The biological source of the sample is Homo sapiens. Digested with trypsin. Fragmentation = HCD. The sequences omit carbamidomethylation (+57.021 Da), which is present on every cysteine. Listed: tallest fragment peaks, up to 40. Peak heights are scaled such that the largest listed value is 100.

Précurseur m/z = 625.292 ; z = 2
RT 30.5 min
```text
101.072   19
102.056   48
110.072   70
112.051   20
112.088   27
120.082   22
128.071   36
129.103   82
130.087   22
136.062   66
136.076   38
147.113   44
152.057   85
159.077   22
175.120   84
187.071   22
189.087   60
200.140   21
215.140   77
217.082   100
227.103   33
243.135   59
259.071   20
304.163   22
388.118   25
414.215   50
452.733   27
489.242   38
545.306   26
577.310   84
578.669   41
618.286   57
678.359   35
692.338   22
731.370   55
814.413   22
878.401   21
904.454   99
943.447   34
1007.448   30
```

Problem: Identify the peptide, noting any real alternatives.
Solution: IEEM[Oxidation]LENAER (near certain)

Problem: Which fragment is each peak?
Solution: 175.120 y1, 304.163 y2, 489.242 y4, 618.286 y5, 731.370 y6, 878.401 y7, 1007.448 y8, 243.135 b2, 814.413 y7-CH4SO, 943.447 y8-CH4SO, 215.140 a2, 102.056 imm E, 112.088 imm R-NH3

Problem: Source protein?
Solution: Double-strand break repair protein MRE11 (MRE11, P49959), residues 340 to 349.

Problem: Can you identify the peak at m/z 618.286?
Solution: The ion at m/z 618.286 is y5, corresponding to the last 5 residues (ENAER), charge 1+.

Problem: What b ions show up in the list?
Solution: b2.

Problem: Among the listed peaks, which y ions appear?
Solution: y1, y2, y4, y5, y6, y7 and y8.